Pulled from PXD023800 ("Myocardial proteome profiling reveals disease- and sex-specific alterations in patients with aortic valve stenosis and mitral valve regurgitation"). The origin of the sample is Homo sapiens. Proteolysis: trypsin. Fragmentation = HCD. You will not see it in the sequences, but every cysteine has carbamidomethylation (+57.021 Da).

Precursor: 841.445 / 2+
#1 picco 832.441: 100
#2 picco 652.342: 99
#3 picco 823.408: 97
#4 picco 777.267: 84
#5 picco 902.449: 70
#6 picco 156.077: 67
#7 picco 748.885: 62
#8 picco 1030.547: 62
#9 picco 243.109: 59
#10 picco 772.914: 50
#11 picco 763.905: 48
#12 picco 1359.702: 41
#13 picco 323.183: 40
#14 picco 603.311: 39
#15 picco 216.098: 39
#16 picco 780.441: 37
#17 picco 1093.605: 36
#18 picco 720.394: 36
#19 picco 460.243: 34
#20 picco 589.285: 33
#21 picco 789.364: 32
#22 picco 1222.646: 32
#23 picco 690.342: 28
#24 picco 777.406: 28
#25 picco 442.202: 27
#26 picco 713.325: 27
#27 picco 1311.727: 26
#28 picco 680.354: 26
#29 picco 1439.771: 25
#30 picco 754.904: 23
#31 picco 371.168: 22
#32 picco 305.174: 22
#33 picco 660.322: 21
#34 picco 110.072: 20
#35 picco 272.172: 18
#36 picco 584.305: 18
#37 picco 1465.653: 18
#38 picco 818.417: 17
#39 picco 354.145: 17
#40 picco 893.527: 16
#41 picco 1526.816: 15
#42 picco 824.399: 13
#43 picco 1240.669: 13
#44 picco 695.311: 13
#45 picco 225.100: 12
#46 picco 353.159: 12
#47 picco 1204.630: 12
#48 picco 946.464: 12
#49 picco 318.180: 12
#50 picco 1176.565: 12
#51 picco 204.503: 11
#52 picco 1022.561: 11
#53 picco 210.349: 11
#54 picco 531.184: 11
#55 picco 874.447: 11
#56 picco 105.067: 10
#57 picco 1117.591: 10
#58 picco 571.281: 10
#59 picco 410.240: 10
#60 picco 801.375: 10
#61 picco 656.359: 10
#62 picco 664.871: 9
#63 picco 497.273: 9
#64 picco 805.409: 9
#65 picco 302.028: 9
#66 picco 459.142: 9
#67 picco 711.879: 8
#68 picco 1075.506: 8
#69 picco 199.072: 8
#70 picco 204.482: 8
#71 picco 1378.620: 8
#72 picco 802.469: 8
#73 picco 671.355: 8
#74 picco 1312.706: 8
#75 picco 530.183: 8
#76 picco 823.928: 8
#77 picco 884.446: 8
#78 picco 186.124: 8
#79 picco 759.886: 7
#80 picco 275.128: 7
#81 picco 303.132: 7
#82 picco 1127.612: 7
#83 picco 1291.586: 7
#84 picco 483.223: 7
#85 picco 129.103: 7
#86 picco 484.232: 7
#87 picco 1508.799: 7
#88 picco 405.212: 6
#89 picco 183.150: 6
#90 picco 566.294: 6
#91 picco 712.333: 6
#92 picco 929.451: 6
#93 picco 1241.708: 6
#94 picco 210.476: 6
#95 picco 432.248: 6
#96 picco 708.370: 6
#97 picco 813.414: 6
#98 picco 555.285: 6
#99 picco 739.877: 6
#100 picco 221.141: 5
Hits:
#1 KGHHEAEIKPLAQSH (0.50)
#2 KGHHEAELKPLAQSH (0.50)
These differ only by I and L, which have the same mass.
What each peak is, assuming the first: imm H (110.072); y1+ (156.077); b2+ (186.124); int QS (216.098); y2-H2O+ (225.100); y2+ (243.109); b3-H2O+ (305.174); b3+ (323.183); y3-H2O+ (353.159); y3-NH3+ (354.145); y3+ (371.168); int PLAQ (410.240); a4+ (432.248); y4+ (442.202); b4+ (460.243); int PLAQS (497.273); y5+ (555.285); b5-H2O+ (571.281); b5+ (589.285); y11-NH3++ (603.311); y6+ (652.342); b12++ (656.359); b6+ (660.322); y12-H2O++ (671.355); y12++ (680.354); b13-NH3++ (711.879); b13++ (720.394); y13-H2O++ (739.877); y13++ (748.885); b14-H2O++ (754.904); b14++ (763.905); y14++ (777.406); y7+ (780.441); b7+ (789.364); prec-H2O++ (832.441); b8-H2O+ (884.446); y8+ (893.527); b8+ (902.449); y9+ (1022.561); b9+ (1030.547); y10+ (1093.605); b10+ (1127.612); y11-H2O+ (1204.630); y11+ (1222.646); b11+ (1240.669); b12+ (1311.727); y12+ (1359.702); b13+ (1439.771); b14-H2O+ (1508.799); b14+ (1526.816)